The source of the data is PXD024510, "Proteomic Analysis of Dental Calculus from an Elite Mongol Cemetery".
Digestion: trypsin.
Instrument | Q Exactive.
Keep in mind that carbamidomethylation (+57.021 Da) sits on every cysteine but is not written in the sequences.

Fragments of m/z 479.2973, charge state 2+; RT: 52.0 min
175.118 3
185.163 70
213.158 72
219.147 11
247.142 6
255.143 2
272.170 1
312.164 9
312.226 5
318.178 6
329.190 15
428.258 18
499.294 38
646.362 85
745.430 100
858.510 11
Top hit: VLVFAVGPR - 99%
Monoisotopic mass: 956.5807 Da
Matched intensity: 100%
Cleavages seen: 8 of 8
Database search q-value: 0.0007
Precursor neutral mass: 956.580 Da
Order not fixed by the main ion series: none
Peaks accounted for:
- 175.12: y1
- 272.17: y2
- 329.19: y3
- 428.26: y4
- 499.29: y5
- 646.36: y6
- 745.43: y7
- 858.51: y8
- 213.16: b2
- 312.23: b3
- 255.14: y2-NH3
- 312.16: y3-NH3
- 185.16: a2
- 219.15: internal-VF-CO
- 247.14: internal-VF
- 318.18: internal-VFA